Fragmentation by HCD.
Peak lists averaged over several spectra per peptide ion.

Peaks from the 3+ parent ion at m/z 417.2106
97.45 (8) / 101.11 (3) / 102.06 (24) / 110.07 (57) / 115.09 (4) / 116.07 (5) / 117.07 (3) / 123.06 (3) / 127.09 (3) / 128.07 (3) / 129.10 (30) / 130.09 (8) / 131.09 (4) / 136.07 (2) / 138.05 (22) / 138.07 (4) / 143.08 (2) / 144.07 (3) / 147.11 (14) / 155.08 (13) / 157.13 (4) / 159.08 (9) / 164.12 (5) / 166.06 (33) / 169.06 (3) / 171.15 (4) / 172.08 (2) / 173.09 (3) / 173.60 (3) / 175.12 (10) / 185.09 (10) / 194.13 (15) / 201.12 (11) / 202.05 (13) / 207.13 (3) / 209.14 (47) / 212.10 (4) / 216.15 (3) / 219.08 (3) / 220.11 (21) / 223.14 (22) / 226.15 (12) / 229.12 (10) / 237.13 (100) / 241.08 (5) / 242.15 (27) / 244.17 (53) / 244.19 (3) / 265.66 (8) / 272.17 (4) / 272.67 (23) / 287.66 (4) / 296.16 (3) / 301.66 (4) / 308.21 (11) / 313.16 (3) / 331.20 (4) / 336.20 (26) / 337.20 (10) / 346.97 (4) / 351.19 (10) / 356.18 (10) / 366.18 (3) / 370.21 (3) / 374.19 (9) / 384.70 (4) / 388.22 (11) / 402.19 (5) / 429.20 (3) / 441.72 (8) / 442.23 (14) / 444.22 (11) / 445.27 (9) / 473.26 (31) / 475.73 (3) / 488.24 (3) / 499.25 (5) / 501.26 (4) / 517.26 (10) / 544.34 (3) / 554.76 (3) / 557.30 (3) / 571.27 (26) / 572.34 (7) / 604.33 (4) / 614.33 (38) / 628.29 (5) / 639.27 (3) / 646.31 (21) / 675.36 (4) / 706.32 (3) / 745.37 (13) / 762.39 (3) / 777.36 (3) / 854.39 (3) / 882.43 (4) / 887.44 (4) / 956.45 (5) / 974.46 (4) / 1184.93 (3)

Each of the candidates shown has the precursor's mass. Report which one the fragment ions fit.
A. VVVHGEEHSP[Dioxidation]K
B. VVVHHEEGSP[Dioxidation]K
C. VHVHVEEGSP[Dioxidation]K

Candidate C.

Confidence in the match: very high
Fragment annotation:
- y1+, 147.11
- y7+, 777.36
- b2+, 237.13
- b3+, 336.20
- b4+, 473.26
- b5+, 572.34
- b6++, 351.19
- b8+, 887.44
- b8++, 444.22
- b9+, 974.46
- y1-H2O+, 129.10
- y1-NH3+, 130.09
- y3-H2O++, 173.09
- b9-H2O+, 956.45
- a2+, 209.14
- a3+, 308.21
- a4+, 445.27
- a5+, 544.34
- internal-HVE, 366.18
- internal-HVH, 374.19
- immonium K, 101.11
- immonium E, 102.06
- immonium H, 110.07